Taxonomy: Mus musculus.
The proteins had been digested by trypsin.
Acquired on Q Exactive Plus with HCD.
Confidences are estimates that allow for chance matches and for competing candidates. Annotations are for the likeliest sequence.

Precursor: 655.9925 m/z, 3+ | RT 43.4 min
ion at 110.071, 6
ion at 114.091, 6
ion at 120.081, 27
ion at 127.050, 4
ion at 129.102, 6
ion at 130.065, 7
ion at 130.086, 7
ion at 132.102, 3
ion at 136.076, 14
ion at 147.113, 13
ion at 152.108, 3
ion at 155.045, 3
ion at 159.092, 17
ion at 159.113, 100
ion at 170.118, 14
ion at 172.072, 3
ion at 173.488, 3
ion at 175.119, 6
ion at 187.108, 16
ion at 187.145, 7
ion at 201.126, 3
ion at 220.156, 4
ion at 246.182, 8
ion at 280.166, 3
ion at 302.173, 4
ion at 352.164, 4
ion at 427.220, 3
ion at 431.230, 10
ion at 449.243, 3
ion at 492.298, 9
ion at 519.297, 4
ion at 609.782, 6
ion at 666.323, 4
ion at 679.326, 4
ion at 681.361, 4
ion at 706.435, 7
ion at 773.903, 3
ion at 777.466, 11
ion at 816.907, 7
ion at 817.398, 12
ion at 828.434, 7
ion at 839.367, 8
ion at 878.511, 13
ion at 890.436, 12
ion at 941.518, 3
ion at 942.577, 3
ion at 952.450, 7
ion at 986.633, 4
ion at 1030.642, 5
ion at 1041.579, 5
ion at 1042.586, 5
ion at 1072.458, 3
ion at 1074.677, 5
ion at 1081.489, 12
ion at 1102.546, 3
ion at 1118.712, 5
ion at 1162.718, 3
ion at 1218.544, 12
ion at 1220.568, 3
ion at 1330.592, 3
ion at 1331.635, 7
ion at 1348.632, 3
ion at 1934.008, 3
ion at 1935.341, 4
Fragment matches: 147.113 is y1, 246.182 is y2, 519.297 is y4, 679.326 is y5, 839.367 is y6, 952.450 is y7, 1081.489 is y8, 1218.544 is y9, 609.782 is y9^2, 1331.635 is y10, 666.323 is y10^2, 816.907 is y12^2, 890.436 is y13^2, 187.108 is b2, 129.102 is y1-H2O, 130.086 is y1-NH3, 159.113 is a2, 302.173 is int. SK(+86.04), 431.230 is int. FSK(+86.04)-H2O, 449.243 is int. FSK(+86.04), 110.071 is imm H, 120.081 is imm F, 159.092 is imm W
ID: SVFSK(+86.04)LHEIC(+57.02)C(+57.02)SWVK
Estimated probability: 0.90
Mods: hydroxyisobutyrylation on K5, carbamidomethylation on C10 and carbamidomethylation on C11
Molecular formula: C88H136N22O25S2
Explained intensity: 57%
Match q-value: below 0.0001
From protein: Protein phosphatase 1E (Ppm1e, Q80TL0)
Taxon: Mus musculus
Order not fixed by the main ion series: S1-V2, S4-K5, S12-W13